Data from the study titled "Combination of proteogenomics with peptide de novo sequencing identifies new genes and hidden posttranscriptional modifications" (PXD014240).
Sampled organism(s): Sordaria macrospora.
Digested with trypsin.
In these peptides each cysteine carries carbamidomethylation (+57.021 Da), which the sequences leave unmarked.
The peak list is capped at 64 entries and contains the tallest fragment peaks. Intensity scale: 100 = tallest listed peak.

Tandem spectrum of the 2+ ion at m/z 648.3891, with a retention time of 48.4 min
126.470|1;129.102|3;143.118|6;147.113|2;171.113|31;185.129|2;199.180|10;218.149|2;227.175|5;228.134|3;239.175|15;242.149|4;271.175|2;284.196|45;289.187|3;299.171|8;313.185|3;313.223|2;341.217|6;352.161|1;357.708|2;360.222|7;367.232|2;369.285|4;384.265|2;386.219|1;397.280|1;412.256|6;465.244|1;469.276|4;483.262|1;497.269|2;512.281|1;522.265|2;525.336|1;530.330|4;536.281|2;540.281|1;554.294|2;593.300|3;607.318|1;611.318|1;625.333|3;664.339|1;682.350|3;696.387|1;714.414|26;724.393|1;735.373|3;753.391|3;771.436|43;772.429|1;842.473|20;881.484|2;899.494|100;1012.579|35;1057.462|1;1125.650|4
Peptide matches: {"VAIIGAGPSGLAAAK": "99%"}
Mods: none; Molecular formula: C58H102N16O17; Monoisotopic mass: 1294.7609 Da; Intensity explained: 82%; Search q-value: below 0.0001; Taxon: Sordaria macrospora; Stretches of unproven order: V1-A2, P8-S9, G10-L11
Ion assignments: {"129.102": "y1-H2O", "143.118": "a2", "147.113": "y1", "171.113": "b2", "185.129": "int(AI)", "199.180": "int(II-CO)", "218.149": "y2", "227.175": "int(II)", "242.149": "int(IGA)", "271.175": "y3-H2O", "284.196": "b3", "289.187": "y3", "299.171": "int(IGAG)", "313.185": "int(GLAA)", "357.708": "y8++", "360.222": "y4", "369.285": "a4", "386.219": "y9++", "397.280": "b4", "497.269": "int(PSGLAA)", "525.336": "b6", "530.330": "y6", "714.414": "y8", "771.436": "y9", "842.473": "y10", "881.484": "y11-H2O", "899.494": "y11", "1012.579": "y12"}